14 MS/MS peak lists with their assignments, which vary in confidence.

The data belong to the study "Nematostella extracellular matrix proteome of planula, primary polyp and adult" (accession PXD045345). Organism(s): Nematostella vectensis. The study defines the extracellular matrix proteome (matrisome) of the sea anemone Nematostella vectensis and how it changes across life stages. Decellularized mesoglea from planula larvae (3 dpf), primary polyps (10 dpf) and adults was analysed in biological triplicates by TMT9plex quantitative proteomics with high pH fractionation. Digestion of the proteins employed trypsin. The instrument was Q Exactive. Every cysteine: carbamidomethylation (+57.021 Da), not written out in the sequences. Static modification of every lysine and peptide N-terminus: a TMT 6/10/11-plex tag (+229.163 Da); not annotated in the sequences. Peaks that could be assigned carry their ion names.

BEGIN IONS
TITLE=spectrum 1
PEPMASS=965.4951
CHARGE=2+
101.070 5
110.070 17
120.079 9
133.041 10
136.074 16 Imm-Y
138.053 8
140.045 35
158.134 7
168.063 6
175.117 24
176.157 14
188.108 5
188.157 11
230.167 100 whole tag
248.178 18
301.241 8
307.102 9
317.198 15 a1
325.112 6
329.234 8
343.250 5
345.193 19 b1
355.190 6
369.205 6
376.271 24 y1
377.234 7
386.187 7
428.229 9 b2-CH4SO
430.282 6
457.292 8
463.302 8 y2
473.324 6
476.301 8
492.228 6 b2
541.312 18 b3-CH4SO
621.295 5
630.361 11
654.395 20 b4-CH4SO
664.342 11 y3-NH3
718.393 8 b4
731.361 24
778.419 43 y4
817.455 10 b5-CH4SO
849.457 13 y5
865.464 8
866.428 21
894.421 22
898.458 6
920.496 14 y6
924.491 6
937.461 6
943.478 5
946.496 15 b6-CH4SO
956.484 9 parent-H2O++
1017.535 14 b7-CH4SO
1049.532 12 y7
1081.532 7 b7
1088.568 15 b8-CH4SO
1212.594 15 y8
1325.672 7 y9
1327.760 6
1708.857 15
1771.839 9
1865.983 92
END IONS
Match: DM[Oxidation]LLYEAAPW[Dioxidation]SK
P(correct): 0.90
Error: -10.5 ppm
Organism: Nematostella vectensis

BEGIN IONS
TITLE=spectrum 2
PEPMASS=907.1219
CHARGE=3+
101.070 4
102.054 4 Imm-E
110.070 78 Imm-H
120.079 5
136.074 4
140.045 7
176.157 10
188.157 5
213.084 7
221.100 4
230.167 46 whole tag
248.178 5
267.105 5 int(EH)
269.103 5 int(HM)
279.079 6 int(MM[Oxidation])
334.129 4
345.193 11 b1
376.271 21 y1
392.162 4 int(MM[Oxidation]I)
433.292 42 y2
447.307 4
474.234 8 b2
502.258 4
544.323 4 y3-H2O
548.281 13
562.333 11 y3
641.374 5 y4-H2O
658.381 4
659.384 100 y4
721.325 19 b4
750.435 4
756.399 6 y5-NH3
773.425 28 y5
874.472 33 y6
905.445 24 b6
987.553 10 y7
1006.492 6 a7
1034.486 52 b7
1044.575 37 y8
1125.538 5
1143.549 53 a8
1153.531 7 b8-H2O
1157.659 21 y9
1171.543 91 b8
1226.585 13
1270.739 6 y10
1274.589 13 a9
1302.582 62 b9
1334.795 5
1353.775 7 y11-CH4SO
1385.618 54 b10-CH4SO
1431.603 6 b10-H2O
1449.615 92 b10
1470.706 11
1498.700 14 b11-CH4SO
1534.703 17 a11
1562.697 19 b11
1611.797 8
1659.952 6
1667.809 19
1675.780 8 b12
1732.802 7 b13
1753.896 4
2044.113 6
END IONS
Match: DEGW[Trp->Kynurenin]LAEHMM[Oxidation]ILGLTNPEGK
P(correct): 0.85
Next best: none of these (0.15)
Error: -11.9 ppm
Organism: Nematostella vectensis

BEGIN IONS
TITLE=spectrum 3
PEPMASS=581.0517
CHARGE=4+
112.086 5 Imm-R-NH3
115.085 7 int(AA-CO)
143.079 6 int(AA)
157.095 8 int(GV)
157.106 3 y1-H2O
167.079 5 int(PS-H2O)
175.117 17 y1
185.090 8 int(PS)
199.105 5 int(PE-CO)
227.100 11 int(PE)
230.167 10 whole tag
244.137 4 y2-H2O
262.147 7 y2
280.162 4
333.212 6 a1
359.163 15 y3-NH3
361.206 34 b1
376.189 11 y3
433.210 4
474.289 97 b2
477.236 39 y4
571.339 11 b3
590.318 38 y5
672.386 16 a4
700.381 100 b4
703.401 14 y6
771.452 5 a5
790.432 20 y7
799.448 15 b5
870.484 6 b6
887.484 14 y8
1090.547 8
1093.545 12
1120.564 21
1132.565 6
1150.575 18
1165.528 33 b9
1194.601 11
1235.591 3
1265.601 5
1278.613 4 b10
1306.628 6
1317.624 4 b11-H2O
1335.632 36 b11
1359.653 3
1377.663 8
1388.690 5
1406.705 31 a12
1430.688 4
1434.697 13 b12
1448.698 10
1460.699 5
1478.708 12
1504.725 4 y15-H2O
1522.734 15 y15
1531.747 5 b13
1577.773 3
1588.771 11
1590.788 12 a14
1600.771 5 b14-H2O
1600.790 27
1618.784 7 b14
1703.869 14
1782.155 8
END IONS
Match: MLPEVAAADLGVPSIITNSR with a calcium ion in place of two protons (+37.947 Da); the site is not settled
P(correct): 0.90
Organism: Nematostella vectensis

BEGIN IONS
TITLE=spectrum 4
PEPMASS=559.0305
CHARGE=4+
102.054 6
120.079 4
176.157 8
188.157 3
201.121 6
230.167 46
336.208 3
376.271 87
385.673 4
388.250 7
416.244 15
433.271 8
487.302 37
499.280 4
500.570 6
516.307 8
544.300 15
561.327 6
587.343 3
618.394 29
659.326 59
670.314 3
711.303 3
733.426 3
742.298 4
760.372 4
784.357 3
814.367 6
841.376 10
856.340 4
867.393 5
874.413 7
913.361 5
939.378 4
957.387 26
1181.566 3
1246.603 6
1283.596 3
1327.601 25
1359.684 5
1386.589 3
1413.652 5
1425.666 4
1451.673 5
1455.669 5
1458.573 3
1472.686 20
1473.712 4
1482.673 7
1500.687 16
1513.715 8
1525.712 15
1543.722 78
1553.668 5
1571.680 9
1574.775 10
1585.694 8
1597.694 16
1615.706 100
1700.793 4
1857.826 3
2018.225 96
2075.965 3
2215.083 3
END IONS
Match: unidentified

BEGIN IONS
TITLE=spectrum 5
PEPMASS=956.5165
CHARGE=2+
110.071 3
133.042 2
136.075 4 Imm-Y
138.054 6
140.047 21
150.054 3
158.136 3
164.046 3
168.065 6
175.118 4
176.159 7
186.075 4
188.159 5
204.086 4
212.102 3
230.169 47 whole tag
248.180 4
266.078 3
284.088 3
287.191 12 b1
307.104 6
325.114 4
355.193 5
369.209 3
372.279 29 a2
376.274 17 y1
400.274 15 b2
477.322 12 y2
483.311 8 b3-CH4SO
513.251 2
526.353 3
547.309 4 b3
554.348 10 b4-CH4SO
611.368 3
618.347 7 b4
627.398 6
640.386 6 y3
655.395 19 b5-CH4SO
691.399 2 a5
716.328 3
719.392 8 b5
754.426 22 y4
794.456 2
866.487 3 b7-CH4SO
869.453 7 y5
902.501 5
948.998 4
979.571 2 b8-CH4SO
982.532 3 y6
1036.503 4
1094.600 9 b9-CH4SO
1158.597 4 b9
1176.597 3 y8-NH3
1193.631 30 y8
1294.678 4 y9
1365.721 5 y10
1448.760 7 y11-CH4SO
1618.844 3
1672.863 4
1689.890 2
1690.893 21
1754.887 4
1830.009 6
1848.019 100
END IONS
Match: GIM[Oxidation]ATPNLDNYTK
P(correct): 0.99
Error: +0.4 ppm
Organism: Nematostella vectensis

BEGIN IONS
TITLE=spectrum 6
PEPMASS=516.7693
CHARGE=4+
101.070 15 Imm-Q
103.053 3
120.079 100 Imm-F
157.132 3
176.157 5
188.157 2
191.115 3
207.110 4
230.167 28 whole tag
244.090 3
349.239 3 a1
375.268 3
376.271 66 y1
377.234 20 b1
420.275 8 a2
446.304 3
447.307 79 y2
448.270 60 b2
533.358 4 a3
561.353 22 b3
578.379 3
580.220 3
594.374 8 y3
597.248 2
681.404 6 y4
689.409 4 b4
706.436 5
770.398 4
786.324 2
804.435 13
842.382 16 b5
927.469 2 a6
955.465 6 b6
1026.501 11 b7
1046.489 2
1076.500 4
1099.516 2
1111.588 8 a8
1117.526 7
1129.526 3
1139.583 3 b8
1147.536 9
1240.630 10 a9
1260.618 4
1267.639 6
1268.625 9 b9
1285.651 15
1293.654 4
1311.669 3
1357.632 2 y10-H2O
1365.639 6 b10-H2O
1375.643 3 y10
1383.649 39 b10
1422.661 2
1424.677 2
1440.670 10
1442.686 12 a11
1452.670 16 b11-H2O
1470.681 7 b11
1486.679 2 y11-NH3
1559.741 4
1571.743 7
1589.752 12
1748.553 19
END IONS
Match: FAIQDIAIEDSFAK and a calcium ion in place of two protons (+37.947 Da), position not fixed by the fragments
P(correct): 0.90
Organism: Nematostella vectensis

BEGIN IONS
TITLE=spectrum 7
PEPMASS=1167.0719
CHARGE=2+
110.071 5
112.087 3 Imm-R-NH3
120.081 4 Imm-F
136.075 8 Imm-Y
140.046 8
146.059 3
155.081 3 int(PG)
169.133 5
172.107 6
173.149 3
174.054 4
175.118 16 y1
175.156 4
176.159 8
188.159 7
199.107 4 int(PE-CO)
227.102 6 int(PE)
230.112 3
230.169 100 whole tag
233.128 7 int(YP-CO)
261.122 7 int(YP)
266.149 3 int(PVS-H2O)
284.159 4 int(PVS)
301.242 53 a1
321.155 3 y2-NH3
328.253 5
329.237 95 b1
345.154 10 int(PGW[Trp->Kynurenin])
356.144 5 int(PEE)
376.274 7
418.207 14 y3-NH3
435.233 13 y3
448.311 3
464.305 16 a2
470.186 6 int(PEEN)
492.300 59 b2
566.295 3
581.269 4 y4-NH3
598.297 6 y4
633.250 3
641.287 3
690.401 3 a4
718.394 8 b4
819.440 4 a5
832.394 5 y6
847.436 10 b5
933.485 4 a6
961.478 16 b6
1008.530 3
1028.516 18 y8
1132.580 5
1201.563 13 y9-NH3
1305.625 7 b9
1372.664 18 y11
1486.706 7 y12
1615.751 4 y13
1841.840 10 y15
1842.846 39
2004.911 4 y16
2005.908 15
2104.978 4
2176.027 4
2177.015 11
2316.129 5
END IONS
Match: VYPEENPGW[Trp->Kynurenin]PVSFYPYR
P(correct): 0.90
Error: -3.2 ppm
Organism: Nematostella vectensis

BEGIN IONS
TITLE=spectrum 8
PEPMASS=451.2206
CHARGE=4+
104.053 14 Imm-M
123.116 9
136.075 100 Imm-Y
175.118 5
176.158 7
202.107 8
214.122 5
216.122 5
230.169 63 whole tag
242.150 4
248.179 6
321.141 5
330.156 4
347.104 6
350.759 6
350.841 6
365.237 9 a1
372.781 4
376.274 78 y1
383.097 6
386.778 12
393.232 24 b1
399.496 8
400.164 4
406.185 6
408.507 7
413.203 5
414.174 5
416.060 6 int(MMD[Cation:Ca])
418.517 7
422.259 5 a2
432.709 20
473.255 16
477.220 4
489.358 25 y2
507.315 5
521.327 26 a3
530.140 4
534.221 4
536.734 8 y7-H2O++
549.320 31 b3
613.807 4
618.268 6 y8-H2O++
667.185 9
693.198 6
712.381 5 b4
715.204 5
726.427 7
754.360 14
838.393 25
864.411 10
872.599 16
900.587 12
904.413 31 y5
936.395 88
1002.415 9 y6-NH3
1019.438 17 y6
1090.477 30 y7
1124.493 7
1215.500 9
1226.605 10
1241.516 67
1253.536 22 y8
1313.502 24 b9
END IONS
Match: YGVYADMMDLK + a calcium ion in place of two protons (+37.947 Da) (site open)
P(correct): 0.90
Organism: Nematostella vectensis

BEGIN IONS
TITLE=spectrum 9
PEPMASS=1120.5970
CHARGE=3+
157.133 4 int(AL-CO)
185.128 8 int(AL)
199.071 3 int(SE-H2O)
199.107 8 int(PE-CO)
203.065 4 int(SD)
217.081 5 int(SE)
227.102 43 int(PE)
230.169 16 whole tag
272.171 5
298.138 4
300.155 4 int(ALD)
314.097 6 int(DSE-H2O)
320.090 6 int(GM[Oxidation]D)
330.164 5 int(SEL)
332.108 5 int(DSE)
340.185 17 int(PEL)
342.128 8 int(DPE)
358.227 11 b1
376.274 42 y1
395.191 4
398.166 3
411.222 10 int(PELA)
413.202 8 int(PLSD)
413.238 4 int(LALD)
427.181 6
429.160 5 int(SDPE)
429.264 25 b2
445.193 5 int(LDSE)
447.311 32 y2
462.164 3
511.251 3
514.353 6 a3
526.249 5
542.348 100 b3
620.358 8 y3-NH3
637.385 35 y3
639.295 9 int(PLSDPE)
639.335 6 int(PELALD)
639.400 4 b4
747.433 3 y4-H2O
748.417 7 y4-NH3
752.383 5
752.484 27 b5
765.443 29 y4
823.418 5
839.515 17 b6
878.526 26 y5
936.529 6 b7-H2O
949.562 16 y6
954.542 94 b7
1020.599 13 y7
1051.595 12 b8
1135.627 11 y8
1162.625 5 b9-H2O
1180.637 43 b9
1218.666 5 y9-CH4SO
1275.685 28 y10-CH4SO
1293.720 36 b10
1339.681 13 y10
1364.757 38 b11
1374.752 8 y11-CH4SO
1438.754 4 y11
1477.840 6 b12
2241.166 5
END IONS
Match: QALPLSDPELALDSELVGM[Oxidation]DAALQW[Trp->Kynurenin]AK
P(correct): 0.90
Error: -1.3 ppm
Organism: Nematostella vectensis

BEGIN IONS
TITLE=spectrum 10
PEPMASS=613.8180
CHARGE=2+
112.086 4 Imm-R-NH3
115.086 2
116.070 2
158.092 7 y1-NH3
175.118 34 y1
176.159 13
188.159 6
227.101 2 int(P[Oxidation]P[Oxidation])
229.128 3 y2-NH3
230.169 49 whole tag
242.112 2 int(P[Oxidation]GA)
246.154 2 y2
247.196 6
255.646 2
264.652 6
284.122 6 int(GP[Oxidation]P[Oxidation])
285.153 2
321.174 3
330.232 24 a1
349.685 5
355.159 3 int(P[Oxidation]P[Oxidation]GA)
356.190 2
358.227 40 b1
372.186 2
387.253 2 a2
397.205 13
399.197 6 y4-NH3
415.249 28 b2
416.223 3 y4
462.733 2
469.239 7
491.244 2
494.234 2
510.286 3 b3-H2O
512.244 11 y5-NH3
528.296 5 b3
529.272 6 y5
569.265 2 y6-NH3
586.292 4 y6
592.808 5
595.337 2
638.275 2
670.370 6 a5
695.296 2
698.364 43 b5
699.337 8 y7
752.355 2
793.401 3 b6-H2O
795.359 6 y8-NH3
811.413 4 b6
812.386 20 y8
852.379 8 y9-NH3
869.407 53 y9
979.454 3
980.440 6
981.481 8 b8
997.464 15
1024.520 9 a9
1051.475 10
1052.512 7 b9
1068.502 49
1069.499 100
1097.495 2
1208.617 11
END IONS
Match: QGP[Oxidation]P[Oxidation]GP[Oxidation]P[Oxidation]GAR
P(correct): 0.75
Next best: none of these (0.25)

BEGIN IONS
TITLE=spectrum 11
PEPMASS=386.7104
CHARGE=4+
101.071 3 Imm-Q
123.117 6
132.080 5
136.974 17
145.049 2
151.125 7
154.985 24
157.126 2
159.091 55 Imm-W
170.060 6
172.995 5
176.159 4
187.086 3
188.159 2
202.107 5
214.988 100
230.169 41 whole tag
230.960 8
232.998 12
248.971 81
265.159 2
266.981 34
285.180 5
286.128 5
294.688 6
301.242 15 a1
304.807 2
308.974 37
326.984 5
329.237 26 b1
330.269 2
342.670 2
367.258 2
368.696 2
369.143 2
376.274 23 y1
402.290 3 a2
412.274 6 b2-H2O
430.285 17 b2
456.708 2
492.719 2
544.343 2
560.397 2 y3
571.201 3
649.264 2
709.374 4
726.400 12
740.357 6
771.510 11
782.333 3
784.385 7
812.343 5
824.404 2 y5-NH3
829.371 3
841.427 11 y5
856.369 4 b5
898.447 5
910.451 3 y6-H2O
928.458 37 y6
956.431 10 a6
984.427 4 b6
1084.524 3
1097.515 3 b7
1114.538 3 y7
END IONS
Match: VTWSDQLAK, carrying a calcium ion in place of two protons (+37.947 Da) at an undetermined site
P(correct): 0.90
Organism: Nematostella vectensis

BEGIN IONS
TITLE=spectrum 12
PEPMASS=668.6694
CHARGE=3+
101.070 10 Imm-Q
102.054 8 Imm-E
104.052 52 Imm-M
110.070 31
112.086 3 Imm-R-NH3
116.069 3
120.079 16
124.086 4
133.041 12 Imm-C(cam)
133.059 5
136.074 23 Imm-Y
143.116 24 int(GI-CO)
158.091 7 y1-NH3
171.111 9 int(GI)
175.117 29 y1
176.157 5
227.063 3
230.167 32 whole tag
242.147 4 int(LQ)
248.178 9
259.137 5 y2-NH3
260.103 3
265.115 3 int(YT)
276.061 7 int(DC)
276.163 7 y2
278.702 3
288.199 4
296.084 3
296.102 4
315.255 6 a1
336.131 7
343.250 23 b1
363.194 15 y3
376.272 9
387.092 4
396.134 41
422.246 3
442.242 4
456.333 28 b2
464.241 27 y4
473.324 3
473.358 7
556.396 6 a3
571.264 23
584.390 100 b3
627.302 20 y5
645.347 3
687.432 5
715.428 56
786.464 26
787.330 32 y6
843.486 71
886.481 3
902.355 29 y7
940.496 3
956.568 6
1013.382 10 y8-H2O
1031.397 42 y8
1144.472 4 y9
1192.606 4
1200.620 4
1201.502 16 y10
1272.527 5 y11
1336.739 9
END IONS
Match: LLQM[Oxidation]AGIEDCYTSTR picked at isotope +1
P(correct): 0.99
Organism: Nematostella vectensis

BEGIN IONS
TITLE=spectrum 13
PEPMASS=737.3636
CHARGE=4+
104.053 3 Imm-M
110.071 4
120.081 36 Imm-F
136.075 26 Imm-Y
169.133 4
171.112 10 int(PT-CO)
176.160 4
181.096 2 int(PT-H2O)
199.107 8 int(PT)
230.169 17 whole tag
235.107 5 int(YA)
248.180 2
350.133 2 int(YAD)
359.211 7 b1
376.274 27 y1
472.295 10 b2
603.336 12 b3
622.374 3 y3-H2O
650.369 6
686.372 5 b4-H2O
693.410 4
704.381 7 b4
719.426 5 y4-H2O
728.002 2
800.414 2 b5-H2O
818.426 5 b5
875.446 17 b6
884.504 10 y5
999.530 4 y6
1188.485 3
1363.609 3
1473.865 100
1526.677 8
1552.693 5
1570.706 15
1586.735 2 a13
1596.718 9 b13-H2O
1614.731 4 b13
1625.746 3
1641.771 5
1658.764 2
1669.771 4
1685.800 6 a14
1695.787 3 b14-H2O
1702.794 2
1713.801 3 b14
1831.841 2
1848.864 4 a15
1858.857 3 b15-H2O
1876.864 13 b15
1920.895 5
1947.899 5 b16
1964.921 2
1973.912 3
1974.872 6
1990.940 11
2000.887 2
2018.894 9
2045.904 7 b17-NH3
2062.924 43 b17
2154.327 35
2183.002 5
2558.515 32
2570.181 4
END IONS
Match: EIMTNGPVEGAFTVYADFPTYK and a calcium ion in place of two protons (+37.947 Da), position not fixed by the fragments
P(correct): 0.90
Organism: Nematostella vectensis

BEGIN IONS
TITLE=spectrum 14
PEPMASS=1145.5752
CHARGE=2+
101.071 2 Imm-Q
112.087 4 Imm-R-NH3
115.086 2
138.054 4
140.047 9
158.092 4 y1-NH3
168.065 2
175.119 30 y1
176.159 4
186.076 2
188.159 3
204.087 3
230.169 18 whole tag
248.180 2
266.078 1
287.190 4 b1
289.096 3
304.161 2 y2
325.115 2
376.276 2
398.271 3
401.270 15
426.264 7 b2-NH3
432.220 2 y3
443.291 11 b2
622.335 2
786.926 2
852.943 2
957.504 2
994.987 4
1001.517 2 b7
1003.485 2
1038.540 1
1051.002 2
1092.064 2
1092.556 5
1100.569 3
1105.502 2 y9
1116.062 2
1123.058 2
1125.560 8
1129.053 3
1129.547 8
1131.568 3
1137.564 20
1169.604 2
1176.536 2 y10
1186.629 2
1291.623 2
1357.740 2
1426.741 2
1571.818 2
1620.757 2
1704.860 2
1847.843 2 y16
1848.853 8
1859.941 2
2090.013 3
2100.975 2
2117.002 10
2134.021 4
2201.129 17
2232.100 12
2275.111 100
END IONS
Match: GRPMCGLLAGLSQCQQER
P(correct): 0.90
Error: +0.7 ppm
Organism: Nematostella vectensis